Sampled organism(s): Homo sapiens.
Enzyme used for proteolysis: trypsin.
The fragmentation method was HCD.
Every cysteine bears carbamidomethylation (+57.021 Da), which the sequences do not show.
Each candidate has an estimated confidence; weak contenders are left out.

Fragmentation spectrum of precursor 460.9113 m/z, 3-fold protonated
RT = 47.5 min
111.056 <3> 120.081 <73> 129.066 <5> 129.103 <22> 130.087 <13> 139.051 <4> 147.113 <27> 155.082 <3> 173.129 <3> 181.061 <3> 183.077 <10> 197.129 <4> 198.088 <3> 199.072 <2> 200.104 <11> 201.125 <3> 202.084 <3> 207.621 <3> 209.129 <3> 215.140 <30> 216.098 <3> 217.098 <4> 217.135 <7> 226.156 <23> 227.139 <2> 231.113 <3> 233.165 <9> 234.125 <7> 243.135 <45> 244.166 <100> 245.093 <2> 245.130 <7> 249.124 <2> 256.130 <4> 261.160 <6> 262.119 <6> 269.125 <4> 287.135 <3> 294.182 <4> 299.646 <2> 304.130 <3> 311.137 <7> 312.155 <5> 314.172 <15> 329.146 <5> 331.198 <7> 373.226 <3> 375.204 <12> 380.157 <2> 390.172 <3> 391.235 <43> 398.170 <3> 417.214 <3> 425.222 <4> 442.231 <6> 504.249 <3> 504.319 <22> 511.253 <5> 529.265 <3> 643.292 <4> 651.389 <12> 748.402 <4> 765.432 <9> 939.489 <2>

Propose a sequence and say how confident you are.
LEAQSSNFLFPK - 0.99

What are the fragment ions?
[(244.17, "y2"), (120.08, "imm(F)"), (243.14, "b2"), (391.24, "y3"), (215.14, "a2"), (147.11, "y1"), (226.16, "y2-H2O"), (129.10, "y1-H2O"), (504.32, "y4"), (314.17, "b3"), (130.09, "y1-NH3"), (375.20, "int. NFL"), (651.39, "y5"), (200.10, "int. AQ"), (233.17, "int. FL-CO"), (765.43, "y6"), (217.14, "int. FP-CO"), (245.13, "int. FP"), (311.14, "int. EAQ-H2O"), (234.13, "int. NF-CO"), (262.12, "int. NF"), (442.23, "b4"), (261.16, "int. FL"), (511.25, "b5-H2O"), (329.15, "int. EAQ"), (748.40, "y6-NH3"), (269.13, "int. AQS-H2O"), (287.14, "int. AQS"), (216.10, "int. QS"), (198.09, "int. QS-H2O"), (373.23, "y3-H2O"), (529.27, "b5"), (202.08, "int. SN"), (227.14, "y2-NH3"), (939.49, "y8")]

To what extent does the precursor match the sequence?
Expected m/z 460.9101; deviation +2.6 ppm.

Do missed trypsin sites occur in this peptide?
No site was missed.